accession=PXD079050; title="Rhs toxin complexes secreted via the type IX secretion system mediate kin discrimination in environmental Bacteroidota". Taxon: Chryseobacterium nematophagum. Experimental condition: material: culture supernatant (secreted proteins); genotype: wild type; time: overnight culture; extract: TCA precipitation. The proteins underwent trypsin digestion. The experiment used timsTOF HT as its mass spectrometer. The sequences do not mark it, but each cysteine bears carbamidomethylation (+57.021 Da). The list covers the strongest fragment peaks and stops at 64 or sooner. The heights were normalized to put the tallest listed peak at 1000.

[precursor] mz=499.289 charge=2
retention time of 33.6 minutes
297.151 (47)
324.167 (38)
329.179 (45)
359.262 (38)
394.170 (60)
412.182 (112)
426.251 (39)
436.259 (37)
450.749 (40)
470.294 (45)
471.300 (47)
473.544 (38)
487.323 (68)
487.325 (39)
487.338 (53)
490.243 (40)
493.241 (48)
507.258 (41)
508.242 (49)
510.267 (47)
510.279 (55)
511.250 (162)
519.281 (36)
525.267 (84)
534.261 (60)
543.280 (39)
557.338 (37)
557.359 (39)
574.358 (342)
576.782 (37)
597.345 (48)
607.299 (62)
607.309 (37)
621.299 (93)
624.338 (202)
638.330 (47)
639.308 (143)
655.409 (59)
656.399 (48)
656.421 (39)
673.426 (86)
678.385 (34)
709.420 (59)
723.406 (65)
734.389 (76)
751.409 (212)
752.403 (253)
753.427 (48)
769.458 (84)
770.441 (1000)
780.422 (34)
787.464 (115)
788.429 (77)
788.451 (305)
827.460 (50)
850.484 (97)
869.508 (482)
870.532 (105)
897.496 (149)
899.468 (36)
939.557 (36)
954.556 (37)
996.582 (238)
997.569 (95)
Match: GAVN(-17.03)VSQLVK (moderate)
Neutral mass: 996.563 Da
Annotated peaks: 359.262 y_3, 412.182 int. N(-17.03)VSQ, 426.251 y_8-H2O++, 470.294 y_4-NH3, 487.325 y_4, 493.241 b_6-H2O, 511.250 b_6, 557.338 y_5-NH3, 574.358 y_5, 621.299 b_7-H2O, 639.308 b_7, 655.409 y_6-H2O, 656.399 y_6-NH3, 673.426 y_6, 734.389 b_8-H2O, 752.403 b_8, 770.441 y_7, 869.508 y_8, 997.569 prec